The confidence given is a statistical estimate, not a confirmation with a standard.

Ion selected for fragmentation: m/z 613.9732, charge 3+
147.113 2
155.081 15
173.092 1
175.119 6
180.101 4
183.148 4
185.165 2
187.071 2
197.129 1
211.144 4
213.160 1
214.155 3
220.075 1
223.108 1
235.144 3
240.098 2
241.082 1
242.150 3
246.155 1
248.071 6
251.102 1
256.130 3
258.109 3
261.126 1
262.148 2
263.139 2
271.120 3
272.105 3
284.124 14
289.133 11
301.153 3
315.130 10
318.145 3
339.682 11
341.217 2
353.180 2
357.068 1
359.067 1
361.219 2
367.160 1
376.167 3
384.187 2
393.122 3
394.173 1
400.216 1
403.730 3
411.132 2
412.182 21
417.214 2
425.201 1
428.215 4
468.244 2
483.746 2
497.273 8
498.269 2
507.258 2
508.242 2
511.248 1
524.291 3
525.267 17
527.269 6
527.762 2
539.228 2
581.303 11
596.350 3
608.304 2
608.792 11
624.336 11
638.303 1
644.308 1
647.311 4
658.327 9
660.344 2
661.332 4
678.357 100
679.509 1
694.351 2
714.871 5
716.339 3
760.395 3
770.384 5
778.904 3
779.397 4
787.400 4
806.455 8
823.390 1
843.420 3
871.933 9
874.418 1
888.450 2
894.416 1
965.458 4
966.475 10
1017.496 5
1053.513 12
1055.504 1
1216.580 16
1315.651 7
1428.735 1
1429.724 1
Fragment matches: 175.119 y1, 262.148 y2, 361.219 y3, 581.303 y5, 678.357 y6, 339.682 y6²⁺, 806.455 y7, 403.730 y7²⁺, 966.475 y8, 483.746 y8²⁺, 1053.513 y9, 1216.580 y10, 608.792 y10²⁺, 1315.651 y11, 658.327 y11²⁺, 1428.735 y12, 714.871 y12²⁺, 778.904 y13²⁺, 843.420 y14²⁺, 871.933 y15²⁺, 155.081 b2, 284.124 b3, 412.182 b4, 525.267 b5, 624.336 b6, 787.400 b7, 660.344 y6-H2O, 661.332 y6-NH3, 394.173 b4-H2O, 507.258 b5-H2O, 508.242 b5-NH3, 256.130 a3, 384.187 a4, 497.273 a5, 608.304 precursor-NH3³⁺, 185.165 internal IV-CO, 187.071 internal GE, 213.160 internal IV, 214.155 internal QI-CO, 220.075 internal SC(+57.02)-CO, 223.108 internal YS-CO, 235.144 internal VY-CO, 240.098 internal EQ-H2O, 242.150 internal QI, 248.071 internal SC(+57.02), 251.102 internal YS, 258.109 internal EQ, 263.139 internal VY, 289.133 internal C(+57.02)K, 315.130 internal GEQ, 318.145 internal PGY, 341.217 internal QIV, 376.167 internal SC(+57.02)K, 393.122 internal YSC(+57.02)-H2O, 411.132 internal YSC(+57.02), 417.214 internal PGYV, 428.215 internal GEQI, 539.228 internal YSC(+57.02)K
Likeliest peptide: PGEQIVYSC(+57.02)KPGYVSR, probability 99%
Modifications: carbamidomethylation on C9
Molecular formula: C81H126N22O25S
Calculated monoisotopic mass: 1838.8985 Da
Mass error: -0.4 ppm
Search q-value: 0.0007
Precursor neutral mass: 1838.898 Da
Order not shown by the fragments: G12-Y13

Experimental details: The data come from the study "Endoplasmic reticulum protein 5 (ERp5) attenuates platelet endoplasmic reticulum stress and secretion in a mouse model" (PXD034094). Source organism: Mus musculus. Recorded for this sample: genotype: wild type; material: platelet releasate; treatment: thrombin 0.5 U/ml; time: 5 min; sex: male. Enzyme used for proteolysis: trypsin. The peptide ions were fragmented by HCD; the mass spectrometer was Q Exactive HF.